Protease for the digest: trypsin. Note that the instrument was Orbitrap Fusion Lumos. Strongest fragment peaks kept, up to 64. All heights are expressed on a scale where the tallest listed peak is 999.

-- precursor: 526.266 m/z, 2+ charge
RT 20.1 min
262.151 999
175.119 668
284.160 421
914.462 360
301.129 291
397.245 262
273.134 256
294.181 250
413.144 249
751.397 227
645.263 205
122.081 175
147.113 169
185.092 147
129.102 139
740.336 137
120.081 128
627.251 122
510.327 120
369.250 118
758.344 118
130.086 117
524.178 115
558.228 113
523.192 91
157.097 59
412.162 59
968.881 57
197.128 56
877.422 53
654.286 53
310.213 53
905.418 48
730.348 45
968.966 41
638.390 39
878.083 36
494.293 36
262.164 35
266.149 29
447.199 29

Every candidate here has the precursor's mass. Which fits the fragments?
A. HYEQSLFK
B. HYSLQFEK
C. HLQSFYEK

Choice A (HYEQSLFK). How many b and y ions match? 10 for A, 5 for B and 3 for C.

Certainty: 0.99
Ions assigned:
| m/z | ion |
|---|---|
| 120.081 | Imm-F |
| 129.102 | y1-H2O |
| 130.086 | y1-NH3 |
| 147.113 | y1 |
| 273.134 | a2 |
| 294.181 | y2 |
| 301.129 | b2 |
| 412.162 | b3-H2O |
| 494.293 | y4 |
| 558.228 | b4 |
| 627.251 | b5-H2O |
| 645.263 | b5 |
| 730.348 | a6 |
| 740.336 | b6-H2O |
| 751.397 | y6 |
| 758.344 | b6 |
| 877.422 | a7 |
| 905.418 | b7 |
| 914.462 | y7 |